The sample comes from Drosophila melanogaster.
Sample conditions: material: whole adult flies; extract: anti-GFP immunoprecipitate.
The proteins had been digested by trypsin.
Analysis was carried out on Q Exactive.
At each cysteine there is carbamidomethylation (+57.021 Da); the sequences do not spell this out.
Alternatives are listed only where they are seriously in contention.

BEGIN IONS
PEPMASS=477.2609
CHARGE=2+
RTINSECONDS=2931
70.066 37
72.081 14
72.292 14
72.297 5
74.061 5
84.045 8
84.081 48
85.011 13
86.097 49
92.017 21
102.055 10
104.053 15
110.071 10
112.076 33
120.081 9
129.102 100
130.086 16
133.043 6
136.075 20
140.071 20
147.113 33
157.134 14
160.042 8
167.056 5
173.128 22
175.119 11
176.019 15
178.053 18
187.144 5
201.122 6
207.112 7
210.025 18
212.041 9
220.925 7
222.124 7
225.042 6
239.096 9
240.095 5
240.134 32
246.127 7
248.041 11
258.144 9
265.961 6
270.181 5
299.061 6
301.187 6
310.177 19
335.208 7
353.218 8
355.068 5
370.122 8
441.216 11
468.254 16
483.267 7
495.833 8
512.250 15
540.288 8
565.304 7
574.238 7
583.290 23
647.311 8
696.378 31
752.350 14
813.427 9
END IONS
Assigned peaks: Imm-E-H2O = 84.045 | Imm-K-NH3 = 84.081 | Imm-L/I = 86.097 | a1 = 102.055 | Imm-M = 104.053 | y1-H2O = 129.102 | y1-NH3 = 130.086 | Imm-Y = 136.075 | y1 = 147.113 | b2-H2O = 240.134 | b2 = 258.144 | y2 = 310.177 | b3-H2O = 353.218 | y3 = 441.216 | precursor-H2O^2 = 468.254 | y4 = 512.250 | y5 = 583.290 | y6 = 696.378
Candidates, best first:
1. EKLAAMYK	confident
Chemical formula: C43H72N10O12S; Monoisotopic mass: 952.5052 Da; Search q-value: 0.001; From protein: 40S ribosomal protein S24 (RpS24, Q9W229); Species: Drosophila melanogaster; Measured neutral mass: 952.507 Da; Stretches of unproven order: E1-K2